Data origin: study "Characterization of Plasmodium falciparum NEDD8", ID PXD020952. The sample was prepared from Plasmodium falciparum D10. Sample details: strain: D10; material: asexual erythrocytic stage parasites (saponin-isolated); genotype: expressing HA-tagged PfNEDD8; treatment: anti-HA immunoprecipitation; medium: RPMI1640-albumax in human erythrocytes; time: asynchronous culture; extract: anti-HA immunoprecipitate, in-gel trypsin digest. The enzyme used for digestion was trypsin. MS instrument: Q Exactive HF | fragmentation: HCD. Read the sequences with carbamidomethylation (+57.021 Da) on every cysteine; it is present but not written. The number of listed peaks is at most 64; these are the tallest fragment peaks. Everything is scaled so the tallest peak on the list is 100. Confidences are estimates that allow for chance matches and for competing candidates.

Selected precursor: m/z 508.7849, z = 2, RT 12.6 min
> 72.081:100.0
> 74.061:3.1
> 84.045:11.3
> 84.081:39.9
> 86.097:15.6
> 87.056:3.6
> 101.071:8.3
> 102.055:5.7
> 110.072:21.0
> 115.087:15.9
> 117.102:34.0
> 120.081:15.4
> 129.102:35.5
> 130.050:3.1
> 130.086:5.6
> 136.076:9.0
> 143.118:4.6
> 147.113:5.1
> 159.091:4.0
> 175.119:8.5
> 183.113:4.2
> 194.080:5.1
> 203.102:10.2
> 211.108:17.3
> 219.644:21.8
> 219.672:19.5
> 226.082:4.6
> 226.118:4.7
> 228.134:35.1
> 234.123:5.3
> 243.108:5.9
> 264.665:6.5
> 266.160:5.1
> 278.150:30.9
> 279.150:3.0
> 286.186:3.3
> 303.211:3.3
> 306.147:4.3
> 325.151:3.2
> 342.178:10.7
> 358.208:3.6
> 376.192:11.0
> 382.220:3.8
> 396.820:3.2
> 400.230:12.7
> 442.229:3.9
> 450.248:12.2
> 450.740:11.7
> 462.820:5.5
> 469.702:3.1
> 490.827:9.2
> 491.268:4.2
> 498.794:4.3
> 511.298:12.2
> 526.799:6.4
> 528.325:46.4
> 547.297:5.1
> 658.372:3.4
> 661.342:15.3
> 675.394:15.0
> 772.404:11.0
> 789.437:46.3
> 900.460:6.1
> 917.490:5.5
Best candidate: VQNFPQRK, near certain
Precursor error: -1.0 ppm | Explained intensity: 58% | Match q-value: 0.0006 | Source protein: Ag15 protein (Ag15, Q9U935) | Taxon: Plasmodium falciparum | Observed mass: 1015.555 Da | Residues whose order the peaks leave open: P5-Q6
Peak assignments:
> 72.081:100.0 <immonium V>
> 74.061:3.1 <unassigned>
> 84.045:11.3 <immonium Q-NH3>
> 84.081:39.9 <immonium K-NH3>
> 86.097:15.6 <unassigned>
> 87.056:3.6 <immonium N>
> 101.071:8.3 <immonium Q>
> 102.055:5.7 <unassigned>
> 110.072:21.0 <unassigned>
> 115.087:15.9 <unassigned>
> 117.102:34.0 <unassigned>
> 120.081:15.4 <immonium F>
> 129.102:35.5 <y1-H2O>
> 130.050:3.1 <unassigned>
> 130.086:5.6 <y1-NH3>
> 136.076:9.0 <unassigned>
> 143.118:4.6 <unassigned>
> 147.113:5.1 <y1>
> 159.091:4.0 <unassigned>
> 175.119:8.5 <unassigned>
> 183.113:4.2 <unassigned>
> 194.080:5.1 <unassigned>
> 203.102:10.2 <unassigned>
> 211.108:17.3 <b2-NH3>
> 219.644:21.8 <unassigned>
> 219.672:19.5 <unassigned>
> 226.082:4.6 <unassigned>
> 226.118:4.7 <int PQ>
> 228.134:35.1 <b2>
> 234.123:5.3 <unassigned>
> 243.108:5.9 <int QN>
> 264.665:6.5 <y4^2+>
> 266.160:5.1 <unassigned>
> 278.150:30.9 <unassigned>
> 279.150:3.0 <unassigned>
> 286.186:3.3 <y2-NH3>
> 303.211:3.3 <y2>
> 306.147:4.3 <unassigned>
> 325.151:3.2 <b3-NH3>
> 342.178:10.7 <b3>
> 358.208:3.6 <unassigned>
> 376.192:11.0 <unassigned>
> 382.220:3.8 <int PQR>
> 396.820:3.2 <unassigned>
> 400.230:12.7 <unassigned>
> 442.229:3.9 <unassigned>
> 450.248:12.2 <unassigned>
> 450.740:11.7 <y7-NH3^2+>
> 462.820:5.5 <unassigned>
> 469.702:3.1 <unassigned>
> 490.827:9.2 <unassigned>
> 491.268:4.2 <unassigned>
> 498.794:4.3 <unassigned>
> 511.298:12.2 <y4-NH3>
> 526.799:6.4 <unassigned>
> 528.325:46.4 <y4>
> 547.297:5.1 <unassigned>
> 658.372:3.4 <y5-NH3>
> 661.342:15.3 <unassigned>
> 675.394:15.0 <y5>
> 772.404:11.0 <y6-NH3>
> 789.437:46.3 <y6>
> 900.460:6.1 <y7-NH3>
> 917.490:5.5 <y7>